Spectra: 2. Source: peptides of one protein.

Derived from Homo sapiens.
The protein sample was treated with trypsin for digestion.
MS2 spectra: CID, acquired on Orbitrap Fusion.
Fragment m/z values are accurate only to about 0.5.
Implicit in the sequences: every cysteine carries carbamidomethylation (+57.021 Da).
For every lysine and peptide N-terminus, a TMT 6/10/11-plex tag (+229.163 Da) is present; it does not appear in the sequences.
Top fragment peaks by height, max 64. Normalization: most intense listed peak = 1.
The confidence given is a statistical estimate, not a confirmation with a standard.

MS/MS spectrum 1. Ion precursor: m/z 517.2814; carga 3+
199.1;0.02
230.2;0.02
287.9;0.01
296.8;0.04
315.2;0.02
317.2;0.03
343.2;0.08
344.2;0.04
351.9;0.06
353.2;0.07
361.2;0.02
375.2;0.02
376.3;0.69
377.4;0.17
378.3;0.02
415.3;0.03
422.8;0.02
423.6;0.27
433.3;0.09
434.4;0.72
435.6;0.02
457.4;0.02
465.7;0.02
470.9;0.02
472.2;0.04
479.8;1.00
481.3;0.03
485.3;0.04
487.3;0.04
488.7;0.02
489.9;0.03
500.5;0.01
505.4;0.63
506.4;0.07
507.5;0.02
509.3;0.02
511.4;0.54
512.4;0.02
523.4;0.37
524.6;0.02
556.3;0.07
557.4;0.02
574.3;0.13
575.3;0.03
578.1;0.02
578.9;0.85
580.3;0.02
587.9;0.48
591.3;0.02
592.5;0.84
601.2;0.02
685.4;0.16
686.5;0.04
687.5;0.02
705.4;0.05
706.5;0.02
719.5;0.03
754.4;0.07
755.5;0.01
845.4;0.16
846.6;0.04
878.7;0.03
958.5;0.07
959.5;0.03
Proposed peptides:
* SPAAECLSEK: 99%
Peak identities:
199.1;0.02 = unassigned
230.2;0.02 = unassigned
287.9;0.01 = unassigned
296.8;0.04 = y3++
315.2;0.02 = unassigned
317.2;0.03 = b1+
343.2;0.08 = b5++
344.2;0.04 = unassigned
351.9;0.06 = unassigned
353.2;0.07 = y4++
361.2;0.02 = unassigned
375.2;0.02 = unassigned
376.3;0.69 = y1+
377.4;0.17 = y1+ iso1
378.3;0.02 = unassigned
415.3;0.03 = unassigned
422.8;0.02 = unassigned
423.6;0.27 = b6++
433.3;0.09 = y5++
434.4;0.72 = unassigned
435.6;0.02 = unassigned
457.4;0.02 = unassigned
465.7;0.02 = unassigned
470.9;0.02 = unassigned
472.2;0.04 = unassigned
479.8;1.00 = b7++
481.3;0.03 = unassigned
485.3;0.04 = b3+
487.3;0.04 = y2-H2O+
488.7;0.02 = unassigned
489.9;0.03 = unassigned
500.5;0.01 = unassigned
505.4;0.63 = y2+
506.4;0.07 = y2+ iso1
507.5;0.02 = unassigned
509.3;0.02 = unassigned
511.4;0.54 = p-H2O+++
512.4;0.02 = unassigned
523.4;0.37 = b8++
524.6;0.02 = unassigned
556.3;0.07 = b4+
557.4;0.02 = b4+ iso1
574.3;0.13 = y3-H2O+
575.3;0.03 = unassigned
578.1;0.02 = unassigned
578.9;0.85 = b9-H2O++
580.3;0.02 = unassigned
587.9;0.48 = b9++
591.3;0.02 = unassigned
592.5;0.84 = y3+
601.2;0.02 = unassigned
685.4;0.16 = b5+
686.5;0.04 = b5+ iso1
687.5;0.02 = unassigned
705.4;0.05 = y4+
706.5;0.02 = y4+ iso1
719.5;0.03 = unassigned
754.4;0.07 = unassigned
755.5;0.01 = unassigned
845.4;0.16 = b6+
846.6;0.04 = unassigned
878.7;0.03 = unassigned
958.5;0.07 = b7+
959.5;0.03 = b7+ iso1

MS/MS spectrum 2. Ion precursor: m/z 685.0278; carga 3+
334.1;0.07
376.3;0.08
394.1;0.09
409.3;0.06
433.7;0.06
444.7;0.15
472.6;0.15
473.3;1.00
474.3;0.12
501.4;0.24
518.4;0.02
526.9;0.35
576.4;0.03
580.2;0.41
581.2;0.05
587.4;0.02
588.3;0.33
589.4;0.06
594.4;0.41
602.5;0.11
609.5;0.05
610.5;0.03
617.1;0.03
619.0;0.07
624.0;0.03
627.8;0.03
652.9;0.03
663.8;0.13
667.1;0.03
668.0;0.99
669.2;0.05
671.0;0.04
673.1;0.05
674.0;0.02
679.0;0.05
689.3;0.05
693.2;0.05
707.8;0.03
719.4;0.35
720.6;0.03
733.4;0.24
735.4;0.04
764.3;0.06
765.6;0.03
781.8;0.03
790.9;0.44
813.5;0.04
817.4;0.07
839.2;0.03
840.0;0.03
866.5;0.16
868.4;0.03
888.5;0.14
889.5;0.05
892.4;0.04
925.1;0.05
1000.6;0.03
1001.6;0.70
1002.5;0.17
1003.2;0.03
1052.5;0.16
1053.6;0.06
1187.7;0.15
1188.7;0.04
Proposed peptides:
* MNTLQAIWM[+15.9949]MDPK: 95%
Peak identities:
334.1;0.07 = unassigned
376.3;0.08 = y1+
394.1;0.09 = unassigned
409.3;0.06 = unassigned
433.7;0.06 = y5++
444.7;0.15 = b6++
472.6;0.15 = unassigned
473.3;1.00 = y2+
474.3;0.12 = y2+ iso1
501.4;0.24 = b7++
518.4;0.02 = unassigned
526.9;0.35 = y6++
576.4;0.03 = b3+
580.2;0.41 = unassigned
581.2;0.05 = unassigned
587.4;0.02 = unassigned
588.3;0.33 = y3+
589.4;0.06 = y3+ iso1
594.4;0.41 = b8++
602.5;0.11 = unassigned
609.5;0.05 = unassigned
610.5;0.03 = unassigned
617.1;0.03 = unassigned
619.0;0.07 = y8++
624.0;0.03 = unassigned
627.8;0.03 = unassigned
652.9;0.03 = unassigned
663.8;0.13 = unassigned
667.1;0.03 = unassigned
668.0;0.99 = b9++
669.2;0.05 = unassigned
671.0;0.04 = unassigned
673.1;0.05 = unassigned
674.0;0.02 = unassigned
679.0;0.05 = unassigned
689.3;0.05 = b4+
693.2;0.05 = unassigned
707.8;0.03 = unassigned
719.4;0.35 = y4+
720.6;0.03 = unassigned
733.4;0.24 = b10++
735.4;0.04 = unassigned
764.3;0.06 = unassigned
765.6;0.03 = unassigned
781.8;0.03 = unassigned
790.9;0.44 = b11++
813.5;0.04 = unassigned
817.4;0.07 = b5+
839.2;0.03 = unassigned
840.0;0.03 = unassigned
866.5;0.16 = y5+
868.4;0.03 = unassigned
888.5;0.14 = b6+
889.5;0.05 = b6+ iso1
892.4;0.04 = unassigned
925.1;0.05 = unassigned
1000.6;0.03 = unassigned
1001.6;0.70 = b7+
1002.5;0.17 = b7+ iso1
1003.2;0.03 = unassigned
1052.5;0.16 = y6+
1053.6;0.06 = y6+ iso1
1187.7;0.15 = b8+
1188.7;0.04 = b8+ iso1

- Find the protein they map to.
  Heat shock protein 75 kDa, mitochondrial (TRAP1, Q12931).

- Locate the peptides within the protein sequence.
  MNTLQAIWMMDPK (292-304), SPAAECLSEK (568-577).

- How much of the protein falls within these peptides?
  They cover 23 of 704 residues (3%).